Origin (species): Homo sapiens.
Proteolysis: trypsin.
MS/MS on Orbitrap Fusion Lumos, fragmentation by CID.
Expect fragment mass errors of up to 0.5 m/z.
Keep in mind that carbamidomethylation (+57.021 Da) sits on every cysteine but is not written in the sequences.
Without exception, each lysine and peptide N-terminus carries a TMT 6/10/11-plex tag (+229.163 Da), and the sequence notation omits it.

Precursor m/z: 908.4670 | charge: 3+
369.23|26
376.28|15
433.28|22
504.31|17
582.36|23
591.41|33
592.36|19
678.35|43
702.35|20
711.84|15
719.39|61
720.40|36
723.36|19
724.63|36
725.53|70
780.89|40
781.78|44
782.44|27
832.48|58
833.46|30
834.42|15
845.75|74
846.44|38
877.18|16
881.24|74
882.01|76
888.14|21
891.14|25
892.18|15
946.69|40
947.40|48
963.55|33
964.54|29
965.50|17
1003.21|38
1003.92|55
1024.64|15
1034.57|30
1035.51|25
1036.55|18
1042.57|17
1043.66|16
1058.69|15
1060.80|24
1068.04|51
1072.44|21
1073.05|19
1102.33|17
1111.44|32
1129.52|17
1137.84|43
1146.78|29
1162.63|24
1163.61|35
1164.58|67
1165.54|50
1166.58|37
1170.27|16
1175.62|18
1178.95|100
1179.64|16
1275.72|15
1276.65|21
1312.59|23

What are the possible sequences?
DTYNPAASDFHLQAMIQSAGK
Reliability: 99%

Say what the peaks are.
* 376.28 = y1
* 433.28 = y2
* 504.31 = y3
* 591.41 = y4
* 702.35 = y5-17
* 719.39 = y5
* 720.40 = y5 iso1
* 723.36 = b4
* 780.89 = y12^2
* 781.78 = b12^2
* 832.48 = y6
* 833.46 = y6 iso1
* 845.75 = b13^2
* 881.24 = b14^2 or y14^2
* 946.69 = b15^2
* 963.55 = y7
* 1003.21 = b16^2
* 1034.57 = y8
* 1162.63 = y9
* 1164.58 = b9
* 1165.54 = b9 iso1
* 1275.72 = y10

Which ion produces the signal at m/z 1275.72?
m/z: 1275.72 | Ion: y10 | Description: the last 10 residues (LQAMIQSAGK), charge 1+

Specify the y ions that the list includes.
y1, y2, y3, y4, y5, y6, y7, y8, y9, y10 and y12.

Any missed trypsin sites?
Missed sites: 0.